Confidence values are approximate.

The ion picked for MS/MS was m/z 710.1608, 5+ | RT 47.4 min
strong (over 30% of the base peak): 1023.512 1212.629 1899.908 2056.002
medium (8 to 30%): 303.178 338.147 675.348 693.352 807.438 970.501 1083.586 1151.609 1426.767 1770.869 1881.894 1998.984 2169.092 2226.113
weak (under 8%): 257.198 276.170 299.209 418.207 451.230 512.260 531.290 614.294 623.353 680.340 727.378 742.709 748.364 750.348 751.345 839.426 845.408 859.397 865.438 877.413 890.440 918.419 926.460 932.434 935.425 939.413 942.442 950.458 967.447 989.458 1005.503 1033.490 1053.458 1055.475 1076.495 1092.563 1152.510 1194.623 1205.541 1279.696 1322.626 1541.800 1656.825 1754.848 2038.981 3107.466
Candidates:
1. IIVNSGTKEESYGLGVENDDFKKPSSESFITR | 99%
Elemental formula: C155H244N40O55
Monoisotopic mass: 3545.7526 Da
Mass error: +4.2 ppm
Bonds covered: 17 of 31
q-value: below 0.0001
Order not fixed by the main ion series: I1-N4, S5-Y12, S26-E27, S28-I30, T31-R32
Explained peaks: 257.198 KK internal, 276.170 y2, 303.178 y5-H2O++, 512.260 y9++, 623.353 y5, 742.709 y20+++, 839.426 y7, 926.460 y8, 950.458 y16++, 1005.503 y9-H2O, 1023.512 y9, 1151.609 y10, 1279.696 y11, 1426.767 y12, 1541.800 y13, 1656.825 y14, 1770.869 y15, 1881.894 y16-H2O, 1899.908 y16, 1998.984 y17, 2038.981 y18-NH3, 2056.002 y18, 2169.092 y19, 2226.113 y20, 3107.466 y28

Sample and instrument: The sample: organism: Treponema phagedenis; material: cell pellet. Proteins were proteolysed with trypsin. Tandem mass spectra were obtained on Q Exactive.